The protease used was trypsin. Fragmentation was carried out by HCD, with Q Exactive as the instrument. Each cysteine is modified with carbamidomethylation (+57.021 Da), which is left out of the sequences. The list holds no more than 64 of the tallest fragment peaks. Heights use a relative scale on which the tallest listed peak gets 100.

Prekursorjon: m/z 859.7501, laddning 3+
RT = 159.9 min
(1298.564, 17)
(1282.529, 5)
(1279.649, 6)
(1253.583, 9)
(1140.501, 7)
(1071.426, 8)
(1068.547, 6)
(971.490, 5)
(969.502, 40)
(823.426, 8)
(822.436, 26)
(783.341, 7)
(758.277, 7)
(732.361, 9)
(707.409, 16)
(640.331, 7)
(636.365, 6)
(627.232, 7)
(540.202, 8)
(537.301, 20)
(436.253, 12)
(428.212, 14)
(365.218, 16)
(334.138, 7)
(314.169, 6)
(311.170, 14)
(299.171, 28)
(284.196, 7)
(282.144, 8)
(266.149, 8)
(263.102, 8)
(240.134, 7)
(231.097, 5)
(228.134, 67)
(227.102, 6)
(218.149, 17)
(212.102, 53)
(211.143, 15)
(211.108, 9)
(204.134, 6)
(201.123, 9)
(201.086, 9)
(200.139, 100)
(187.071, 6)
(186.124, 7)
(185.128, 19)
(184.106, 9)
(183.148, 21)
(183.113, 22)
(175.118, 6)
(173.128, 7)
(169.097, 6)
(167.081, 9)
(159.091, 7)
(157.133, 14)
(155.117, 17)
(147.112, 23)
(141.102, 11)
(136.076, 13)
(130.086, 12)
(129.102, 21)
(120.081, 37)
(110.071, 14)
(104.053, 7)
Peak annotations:
147.112  y(1) +K
218.149  y(2) +A
365.218  y(3) +F
183.113  y(3)²⁺
436.253  y(4) +A
537.301  y(5) +T
636.365  y(6) +V
707.409  y(7) +A
822.436  y(8) +D
969.502  y(9) +F
640.331  y(12)²⁺ +PNV
228.134  b(2) +NL
299.171  b(3) +A
428.212  b(4) +E
1298.564  b(12)
129.102  y(1)-H2O
130.086  y(1)-NH3
201.123  y(2)-NH3
211.108  b(2)-NH3
282.144  b(3)-NH3
200.139  a(2)
157.133  int LA-CO
184.106  int PN-CO
185.128  int LA
187.071  int AD
201.086  int AE
212.102  int PN
263.102  int FD
311.170  int PNV
314.169  int LAE
334.138  int FDA
104.053  immonium M
110.071  immonium H
120.081  immonium F
Candidates, best first:
1) NLAEIMSHADTDPNVFDAVTAFAK (prob. 99%)
PTMs: none; Monoisotopic mass: 2576.2217 Da; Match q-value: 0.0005; Neutral mass: 2576.228 Da; Residues whose order the peaks leave open: N1-L2, I5-D12, P13-V15